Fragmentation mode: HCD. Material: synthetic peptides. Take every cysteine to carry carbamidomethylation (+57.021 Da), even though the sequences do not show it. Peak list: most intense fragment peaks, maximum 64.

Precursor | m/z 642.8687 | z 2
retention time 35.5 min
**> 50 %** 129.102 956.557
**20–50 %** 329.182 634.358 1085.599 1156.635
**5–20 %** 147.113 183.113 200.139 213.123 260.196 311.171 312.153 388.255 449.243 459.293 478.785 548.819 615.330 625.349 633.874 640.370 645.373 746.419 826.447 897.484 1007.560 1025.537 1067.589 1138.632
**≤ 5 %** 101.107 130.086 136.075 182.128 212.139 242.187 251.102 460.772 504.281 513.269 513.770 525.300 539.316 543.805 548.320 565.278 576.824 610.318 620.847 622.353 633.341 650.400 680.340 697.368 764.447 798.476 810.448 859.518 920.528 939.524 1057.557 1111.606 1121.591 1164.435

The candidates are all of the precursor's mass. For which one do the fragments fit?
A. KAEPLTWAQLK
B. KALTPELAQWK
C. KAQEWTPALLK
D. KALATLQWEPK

A. Matched fragment ions of the b and y series: 20 for A, 7 for B, 8 for C and 5 for D.

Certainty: very high, 99%
Assignments: a_1 (101.11), y_1-H2O (129.10), y_1-NH3 (130.09), y_1 (147.11), b_2-H2O (182.13), b_2-NH3 (183.11), b_2 (200.14), y_2-H2O (242.19), y_2 (260.20), b_3-H2O (311.17), b_3-NH3 (312.15), b_3 (329.18), y_3 (388.26), b_8++ (449.24), y_4 (459.29), y_8++ (478.79), b_9++ (513.27), b_9++ M+1 (513.77), b_5 (539.32), b_6-H2O (622.35), precursor-NH3++ (634.36), b_6 (640.37), y_5 (645.37), int PLTWAQ (697.37), y_6 (746.42), b_7 (826.45), b_8 (897.48), y_8-NH3 (939.52), y_8 (956.56), b_9 (1025.54), y_9-H2O (1067.59), y_9 (1085.60), b_10-NH3 (1121.59), b_10 (1138.63), y_10 (1156.64)